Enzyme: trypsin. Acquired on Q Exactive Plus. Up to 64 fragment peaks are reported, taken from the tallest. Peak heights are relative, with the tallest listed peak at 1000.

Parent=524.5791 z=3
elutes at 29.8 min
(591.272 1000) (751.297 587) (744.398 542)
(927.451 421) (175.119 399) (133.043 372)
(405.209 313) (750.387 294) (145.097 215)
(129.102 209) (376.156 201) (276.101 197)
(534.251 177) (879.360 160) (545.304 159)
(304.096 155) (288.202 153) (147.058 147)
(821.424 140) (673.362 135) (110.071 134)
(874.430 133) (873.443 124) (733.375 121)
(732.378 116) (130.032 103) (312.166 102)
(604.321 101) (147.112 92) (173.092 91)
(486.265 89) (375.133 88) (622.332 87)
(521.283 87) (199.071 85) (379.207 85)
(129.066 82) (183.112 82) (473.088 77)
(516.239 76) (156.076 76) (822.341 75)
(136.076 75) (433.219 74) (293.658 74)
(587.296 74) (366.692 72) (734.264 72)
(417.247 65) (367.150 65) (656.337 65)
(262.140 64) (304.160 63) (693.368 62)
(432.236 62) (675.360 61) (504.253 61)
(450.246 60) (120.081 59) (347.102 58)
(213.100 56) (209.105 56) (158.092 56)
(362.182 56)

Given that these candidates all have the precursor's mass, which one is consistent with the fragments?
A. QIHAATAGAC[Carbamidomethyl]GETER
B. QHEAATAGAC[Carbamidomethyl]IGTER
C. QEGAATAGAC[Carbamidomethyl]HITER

Result: A, QIHAATAGAC[Carbamidomethyl]GETER. Ion types: b and y; matched: 16 for A, 3 for B and 3 for C.

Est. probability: 99%
Annotation: 110.071 immonium H | 129.066 AG internal | 133.043 immonium C(cam) | 145.097 AT-CO internal | 158.092 y1-NH3 | 173.092 AT internal | 175.119 y1 | 209.105 HA internal | 304.160 y2 | 347.102 C[Carbamidomethyl]GE internal | 362.182 b3-NH3 | 366.692 b8-H2O²⁺ | 367.150 y6-H2O²⁺ | 376.156 y6²⁺ | 379.207 b3 | 405.209 y3 | 432.236 b4-H2O | 433.219 b4-NH3 | 450.246 b4 | 504.253 b5-NH3 | 516.239 y4-H2O | 521.283 b5 | 534.251 y4 | 591.272 y5 | 604.321 b6-H2O | 622.332 b6 | 675.360 b7-H2O | 693.368 b7 | 732.378 b8-H2O | 750.387 b8 | 751.297 y6 | 821.424 b9 | 822.341 y7 | 879.360 y8